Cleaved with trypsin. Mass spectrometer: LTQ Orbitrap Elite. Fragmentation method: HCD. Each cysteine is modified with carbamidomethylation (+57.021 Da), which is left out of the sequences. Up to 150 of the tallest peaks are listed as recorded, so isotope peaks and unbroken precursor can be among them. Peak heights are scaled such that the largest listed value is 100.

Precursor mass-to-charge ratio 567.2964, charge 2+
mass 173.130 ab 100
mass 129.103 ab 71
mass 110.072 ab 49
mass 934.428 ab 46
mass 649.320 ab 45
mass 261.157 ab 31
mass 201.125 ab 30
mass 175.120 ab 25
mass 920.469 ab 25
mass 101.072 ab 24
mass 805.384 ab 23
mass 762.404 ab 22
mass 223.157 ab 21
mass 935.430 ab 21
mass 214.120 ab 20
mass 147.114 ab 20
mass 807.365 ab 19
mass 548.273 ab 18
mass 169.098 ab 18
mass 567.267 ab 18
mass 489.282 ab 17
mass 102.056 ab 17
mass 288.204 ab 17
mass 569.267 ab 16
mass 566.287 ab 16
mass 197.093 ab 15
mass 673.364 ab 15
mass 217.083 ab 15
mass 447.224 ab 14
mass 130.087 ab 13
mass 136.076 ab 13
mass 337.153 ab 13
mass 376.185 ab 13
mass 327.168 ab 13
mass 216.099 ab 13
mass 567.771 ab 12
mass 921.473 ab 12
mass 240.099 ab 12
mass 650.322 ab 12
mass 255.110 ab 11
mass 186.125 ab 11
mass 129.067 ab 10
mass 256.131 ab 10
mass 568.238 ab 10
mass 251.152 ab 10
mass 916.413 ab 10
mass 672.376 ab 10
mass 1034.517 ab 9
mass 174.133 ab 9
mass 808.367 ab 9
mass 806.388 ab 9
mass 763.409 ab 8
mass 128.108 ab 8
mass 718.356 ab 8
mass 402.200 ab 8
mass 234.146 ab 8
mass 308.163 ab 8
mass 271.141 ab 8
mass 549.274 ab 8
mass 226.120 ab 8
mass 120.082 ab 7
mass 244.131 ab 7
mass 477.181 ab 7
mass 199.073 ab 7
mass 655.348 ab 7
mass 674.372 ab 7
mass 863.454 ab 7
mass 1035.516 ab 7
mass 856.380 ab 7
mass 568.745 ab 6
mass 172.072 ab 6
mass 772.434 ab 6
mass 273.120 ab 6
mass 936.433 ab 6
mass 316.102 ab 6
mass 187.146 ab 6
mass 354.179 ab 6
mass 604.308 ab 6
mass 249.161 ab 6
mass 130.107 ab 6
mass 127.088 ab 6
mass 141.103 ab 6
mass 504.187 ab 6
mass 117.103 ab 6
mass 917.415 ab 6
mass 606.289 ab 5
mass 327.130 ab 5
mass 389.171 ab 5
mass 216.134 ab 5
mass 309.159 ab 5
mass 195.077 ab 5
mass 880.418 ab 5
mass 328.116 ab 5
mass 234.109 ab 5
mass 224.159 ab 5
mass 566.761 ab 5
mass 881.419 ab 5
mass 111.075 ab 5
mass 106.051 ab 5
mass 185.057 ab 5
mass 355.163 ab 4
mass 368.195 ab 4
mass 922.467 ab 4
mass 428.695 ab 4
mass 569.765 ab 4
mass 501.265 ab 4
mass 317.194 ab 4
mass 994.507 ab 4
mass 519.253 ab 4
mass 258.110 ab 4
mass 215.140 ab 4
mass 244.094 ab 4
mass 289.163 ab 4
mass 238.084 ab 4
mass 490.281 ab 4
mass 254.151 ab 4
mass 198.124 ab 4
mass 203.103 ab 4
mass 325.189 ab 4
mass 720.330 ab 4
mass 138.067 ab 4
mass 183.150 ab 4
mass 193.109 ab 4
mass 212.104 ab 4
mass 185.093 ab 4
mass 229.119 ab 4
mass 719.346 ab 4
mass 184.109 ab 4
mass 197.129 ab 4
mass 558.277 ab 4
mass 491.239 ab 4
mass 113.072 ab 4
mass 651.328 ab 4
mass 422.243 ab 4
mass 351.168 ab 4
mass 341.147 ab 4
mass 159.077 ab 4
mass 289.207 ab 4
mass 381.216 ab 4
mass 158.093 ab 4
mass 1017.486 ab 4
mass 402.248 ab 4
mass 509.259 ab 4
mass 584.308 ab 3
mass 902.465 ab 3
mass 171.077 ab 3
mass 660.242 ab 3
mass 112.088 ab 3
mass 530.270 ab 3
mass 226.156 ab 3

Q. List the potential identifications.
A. VNGTITTADNK [confident]

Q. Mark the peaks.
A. {"129.103": "y1-H2O", "649.320": "y6", "261.157": "y2", "920.469": "y9", "762.404": "y7", "214.120": "b2", "147.114": "y1", "548.273": "y5", "197.093": "b2-NH3", "447.224": "y4", "130.087": "y1-NH3", "376.185": "y3", "921.473": "y9+i", "650.322": "y6+i", "255.110": "internal NGT-H2O", "186.125": "a2", "1034.517": "y10", "763.409": "y7+i", "271.141": "b3", "549.274": "y5+i", "244.131": "y2-NH3", "863.454": "y8", "1035.516": "y10+i", "273.120": "internal NGT", "354.179": "b4-H2O", "130.107": "y1-H2O+i", "389.171": "internal TTAD", "355.163": "b4-NH3", "651.328": "y6+2i", "1017.486": "y10-NH3", "902.465": "y9-H2O"}

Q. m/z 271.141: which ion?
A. That peak, m/z 271.141, is b3: the first 3 residues (VNG), charge 1+.

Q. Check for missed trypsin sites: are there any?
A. No.